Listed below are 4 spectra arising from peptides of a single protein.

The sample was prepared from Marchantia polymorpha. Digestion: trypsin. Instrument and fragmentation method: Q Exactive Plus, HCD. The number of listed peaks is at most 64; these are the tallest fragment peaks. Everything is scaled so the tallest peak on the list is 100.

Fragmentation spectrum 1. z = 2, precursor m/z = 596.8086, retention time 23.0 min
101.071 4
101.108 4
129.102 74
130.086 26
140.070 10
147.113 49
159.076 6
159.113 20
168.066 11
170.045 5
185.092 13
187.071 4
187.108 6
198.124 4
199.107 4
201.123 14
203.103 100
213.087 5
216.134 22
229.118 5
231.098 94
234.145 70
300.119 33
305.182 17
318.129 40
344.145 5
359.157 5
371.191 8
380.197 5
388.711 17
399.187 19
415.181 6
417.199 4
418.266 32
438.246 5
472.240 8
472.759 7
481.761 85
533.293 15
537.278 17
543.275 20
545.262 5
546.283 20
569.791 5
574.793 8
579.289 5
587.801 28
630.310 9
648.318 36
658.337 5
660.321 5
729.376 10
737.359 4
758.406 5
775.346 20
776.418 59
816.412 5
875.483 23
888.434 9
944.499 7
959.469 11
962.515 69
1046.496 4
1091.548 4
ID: TESVKDDLASK
ID confidence: firm, 99%
Alternative assignments: none
Peaks accounted for: 101.108: Imm-K; 129.102: y1-H2O; 130.086: y1-NH3; 147.113: y1; 159.076: AS internal; 159.113: SV-CO internal; 187.108: SV internal; 201.123: DL-CO internal; 203.103: a2; 213.087: b2-H2O; 216.134: y2-H2O; 229.118: DL internal; 231.098: b2; 234.145: y2; 300.119: b3-H2O; 305.182: y3; 318.129: b3; 344.145: DDL internal; 359.157: KDD internal; 380.197: y7-NH3^2; 388.711: y7^2; 399.187: b4-H2O; 415.181: DDLA internal; 417.199: b4; 418.266: y4; 438.246: y8^2; 472.240: KDDL internal; 472.759: y9-H2O^2; 481.761: y9^2; 533.293: y5; 537.278: y10-H2O^2; 546.283: y10^2; 587.801: p-H2O^2; 630.310: y6-H2O; 648.318: y6; 660.321: b6; 758.406: y7-H2O; 775.346: b7; 776.418: y7; 875.483: y8; 888.434: b8; 944.499: y9-H2O; 959.469: b9; 962.515: y9; 1046.496: b10; 1091.548: y10

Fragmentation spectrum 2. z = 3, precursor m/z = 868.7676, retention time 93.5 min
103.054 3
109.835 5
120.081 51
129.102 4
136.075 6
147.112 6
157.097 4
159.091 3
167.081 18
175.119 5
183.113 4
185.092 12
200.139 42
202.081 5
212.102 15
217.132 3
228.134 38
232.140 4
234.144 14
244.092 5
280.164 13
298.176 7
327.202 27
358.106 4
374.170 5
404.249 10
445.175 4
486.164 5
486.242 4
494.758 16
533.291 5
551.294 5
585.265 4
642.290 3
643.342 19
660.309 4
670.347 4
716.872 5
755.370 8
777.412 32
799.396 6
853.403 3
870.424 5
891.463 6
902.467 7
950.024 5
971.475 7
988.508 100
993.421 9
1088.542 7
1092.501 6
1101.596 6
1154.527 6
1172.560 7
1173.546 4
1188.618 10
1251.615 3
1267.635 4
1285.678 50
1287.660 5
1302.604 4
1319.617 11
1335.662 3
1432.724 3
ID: NLVGSAQEATSNFPSLPNPFEGISK
ID confidence: firm, 99%
Alternative assignments: none
Peaks accounted for: 120.081: Imm-F; 129.102: y1-H2O; 147.112: y1; 157.097: VG internal; 167.081: PS-H2O internal; 185.092: PS internal; 200.139: a2; 202.081: SN internal; 212.102: PN internal; 228.134: b2; 234.144: y2; 280.164: PSL-H2O internal; 298.176: PSL internal; 327.202: b3; 374.170: PFE internal; 404.249: y4; 486.242: y9-NH3^2; 494.758: y9^2; 533.291: y5; 551.294: y10^2; 585.265: PNPFE internal; 642.290: PNPFEG internal; 643.342: y12^2; 670.347: b7; 716.872: y13^2; 777.412: y7; 799.396: b8; 853.403: b9-NH3; 870.424: b9; 891.463: y8; 971.475: b10; 988.508: y9; 1101.596: y10; 1154.527: b12-H2O; 1172.560: b12; 1188.618: y11; 1285.678: y12; 1302.604: b13-NH3; 1319.617: b13

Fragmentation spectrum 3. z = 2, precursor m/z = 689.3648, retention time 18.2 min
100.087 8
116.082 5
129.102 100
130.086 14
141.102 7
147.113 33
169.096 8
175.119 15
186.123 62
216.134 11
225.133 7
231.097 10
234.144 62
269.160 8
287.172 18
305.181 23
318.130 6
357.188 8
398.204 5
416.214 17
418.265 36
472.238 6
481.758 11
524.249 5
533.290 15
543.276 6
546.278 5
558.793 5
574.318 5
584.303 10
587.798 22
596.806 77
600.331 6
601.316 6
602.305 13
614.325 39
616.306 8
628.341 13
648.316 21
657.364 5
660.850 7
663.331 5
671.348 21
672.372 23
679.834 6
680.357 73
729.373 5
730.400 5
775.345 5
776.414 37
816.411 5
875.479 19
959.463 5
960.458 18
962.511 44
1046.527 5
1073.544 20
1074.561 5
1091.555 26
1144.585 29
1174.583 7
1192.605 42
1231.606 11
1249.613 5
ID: GKTESVKDDLASK
ID confidence: firm, 99%
Alternative assignments: none
Peaks accounted for: 129.102: y1-H2O; 130.086: y1-NH3; 147.113: y1; 169.096: b2-NH3; 186.123: b2; 216.134: y2-H2O; 231.097: TE internal; 234.144: y2; 269.160: b3-H2O; 287.172: b3; 305.181: y3; 318.130: TES internal; 357.188: b7-NH3^2; 398.204: b4-H2O; 416.214: b4; 418.265: y4; 472.238: KDDL internal; 481.758: y9^2; 533.290: y5; 546.278: y10^2; 574.318: a6; 584.303: b6-H2O; 587.798: y11-H2O^2; 596.806: y11^2; 602.305: b6; 616.306: b12^2; 648.316: y6; 660.850: y12^2; 680.357: p-H2O^2; 730.400: b7; 776.414: y7; 875.479: y8; 960.458: b9; 962.511: y9; 1073.544: b10; 1091.555: y10; 1144.585: b11; 1174.583: y11-H2O; 1192.605: y11; 1231.606: b12

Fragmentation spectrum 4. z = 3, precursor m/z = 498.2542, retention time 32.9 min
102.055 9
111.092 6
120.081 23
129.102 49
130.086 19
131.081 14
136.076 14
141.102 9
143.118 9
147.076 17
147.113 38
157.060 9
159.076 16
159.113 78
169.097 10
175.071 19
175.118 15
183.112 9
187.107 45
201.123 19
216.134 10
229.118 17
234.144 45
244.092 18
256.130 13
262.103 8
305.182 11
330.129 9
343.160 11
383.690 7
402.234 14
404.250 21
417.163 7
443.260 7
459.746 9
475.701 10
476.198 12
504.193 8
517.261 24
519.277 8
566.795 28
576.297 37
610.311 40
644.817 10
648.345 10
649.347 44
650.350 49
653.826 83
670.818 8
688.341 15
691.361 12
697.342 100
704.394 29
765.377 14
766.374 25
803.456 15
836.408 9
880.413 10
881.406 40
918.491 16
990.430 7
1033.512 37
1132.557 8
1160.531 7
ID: VSSSVDDVKGDVASK
ID confidence: firm, 99%
Alternative assignments: none
Peaks accounted for: 129.102: y1-H2O; 130.086: y1-NH3; 131.081: AS-CO internal; 147.076: SS-CO internal; 147.113: y1; 157.060: SS-H2O internal; 159.076: AS internal; 159.113: a2; 169.097: b2-H2O; 175.071: SS internal; 187.107: b2; 216.134: y2-H2O; 234.144: y2; 244.092: SSS-H2O internal; 256.130: b3-H2O; 262.103: SSS internal; 305.182: y3; 330.129: VDD internal; 343.160: b4-H2O; 402.234: y8^2; 404.250: y4; 417.163: SVDD internal; 459.746: y9^2; 517.261: y10^2; 519.277: y5; 566.795: y11^2; 576.297: y6; 610.311: y12^2; 644.817: y13-H2O^2; 653.826: y13^2; 688.341: y14-H2O^2; 697.342: y14^2; 704.394: y7; 803.456: y8; 918.491: y9; 1033.512: y10

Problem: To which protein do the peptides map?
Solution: Uncharacterized protein (AXG93_684s1410, A0A176W8C0).

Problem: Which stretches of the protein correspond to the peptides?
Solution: GKTESVKDDLASK (291-303), TESVKDDLASK (293-303), VSSSVDDVKGDVASK (346-360), NLVGSAQEATSNFPSLPNPFEGISK (378-402).

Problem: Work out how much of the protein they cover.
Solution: They cover 9% of the protein, 53 of its 581 residues.